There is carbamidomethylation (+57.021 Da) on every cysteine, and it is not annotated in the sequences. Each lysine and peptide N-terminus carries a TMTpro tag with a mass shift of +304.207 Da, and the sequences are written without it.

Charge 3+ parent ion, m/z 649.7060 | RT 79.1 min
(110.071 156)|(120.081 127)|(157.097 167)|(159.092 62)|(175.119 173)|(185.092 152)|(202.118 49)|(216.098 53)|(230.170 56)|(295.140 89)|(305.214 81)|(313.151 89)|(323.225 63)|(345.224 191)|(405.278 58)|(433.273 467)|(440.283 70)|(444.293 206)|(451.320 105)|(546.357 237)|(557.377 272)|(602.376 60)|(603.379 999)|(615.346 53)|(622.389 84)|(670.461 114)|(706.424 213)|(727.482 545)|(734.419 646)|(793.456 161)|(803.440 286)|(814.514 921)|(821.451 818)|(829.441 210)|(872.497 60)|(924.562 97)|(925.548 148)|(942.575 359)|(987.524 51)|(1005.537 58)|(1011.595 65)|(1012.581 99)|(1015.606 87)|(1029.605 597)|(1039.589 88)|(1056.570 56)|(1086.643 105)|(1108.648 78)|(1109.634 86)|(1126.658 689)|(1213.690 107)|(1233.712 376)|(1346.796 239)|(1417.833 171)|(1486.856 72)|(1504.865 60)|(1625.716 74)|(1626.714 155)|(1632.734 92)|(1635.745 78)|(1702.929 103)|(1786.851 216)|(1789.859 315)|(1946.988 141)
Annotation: 175.119 (y1); 345.224 (y3); 444.293 (y4); 557.377 (y5); 670.461 (y6); 727.482 (y7); 814.514 (y8); 942.575 (y9); 1029.605 (y10); 1126.658 (y11); 1213.690 (y12); 433.273 (b1); 546.357 (b2); 603.379 (b3); 734.419 (b4); 821.451 (b5); 1005.537 (b7); 924.562 (y9-H2O); 925.548 (y9-NH3); 1011.595 (y10-H2O); 1012.581 (y10-NH3); 1108.648 (y11-H2O); 1109.634 (y11-NH3); 803.440 (b5-H2O); 987.524 (b7-H2O); 405.278 (a1); 706.424 (a4); 793.456 (a5); 157.097 (VG internal); 185.092 (SP internal); 216.098 (SQ internal); 295.140 (PSQ-H2O internal); 313.151 (PSQ internal); 305.214 (tag ion)
Possible sequences:
  QLGMSPSQSGLLVGIR | 0.99
PTMs: only the fixed ones
Molecular formula: C78[13C]7H148N22[15N]2O25S
Calculated mass: 1946.0944 Da
Precursor error: +0.9 ppm
Matched intensity: 72%
Cleavages seen: 14 of 15
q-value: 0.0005
Protein: Major facilitator superfamily domain-containing protein 6 (Mfsd6, A6INV8)
Location: 96-111
Precursor neutral mass: 1946.096 Da
Residues the ladder does not order: G14-I15

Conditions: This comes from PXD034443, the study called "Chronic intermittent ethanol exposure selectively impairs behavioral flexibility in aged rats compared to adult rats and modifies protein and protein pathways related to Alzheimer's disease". Sampled organism(s): Rattus norvegicus. Recorded for this sample: material: hippocampus; time: aged (70 weeks old at start); tmt mix: ethanol gavage and water gavage rats; fraction: 13. Cleavage enzyme: trypsin. Data were collected on Q Exactive HF.